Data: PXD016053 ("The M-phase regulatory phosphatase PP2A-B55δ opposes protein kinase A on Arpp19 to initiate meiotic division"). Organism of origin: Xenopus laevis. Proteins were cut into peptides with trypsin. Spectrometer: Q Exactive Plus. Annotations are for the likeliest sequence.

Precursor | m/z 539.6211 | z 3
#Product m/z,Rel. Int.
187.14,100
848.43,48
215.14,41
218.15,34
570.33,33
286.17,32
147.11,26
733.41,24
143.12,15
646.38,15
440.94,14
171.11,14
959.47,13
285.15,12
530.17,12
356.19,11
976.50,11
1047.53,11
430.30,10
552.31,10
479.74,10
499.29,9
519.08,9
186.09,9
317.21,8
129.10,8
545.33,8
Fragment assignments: 147.11 is y1 +K, 218.15 is y2 +A, 317.21 is y3 +V, 430.30 is y4 +L, 545.33 is y5 +D, 646.38 is y6 +T, 733.41 is y7 +S, 848.43 is y8 +D, 976.50 is y9 +Q, 1047.53 is y10 +A, 215.14 is b2 +TL, 286.17 is b3 +A, 499.29 is b5 +VN, 570.33 is b6 +A, 129.10 is y1-H2O, 959.47 is y9-NH3, 479.74 is y9-H2O++, 552.31 is b6-H2O, 187.14 is a2, 143.12 is int AV-CO, 171.11 is int AV, 186.09 is int NA, 285.15 is int AVN, 356.19 is int AVNA
Best match: TLAVNAAQDSTDLVAK (0.99)
Elemental formula: C68H117N19O26; Monoisotopic mass: 1615.8417 Da; Precursor mass error: -0.2 ppm; Cleavages seen: 13 of 15; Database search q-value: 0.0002; Measured neutral mass: 1615.841 Da; Order taken from the database: T1-L2, V4-N5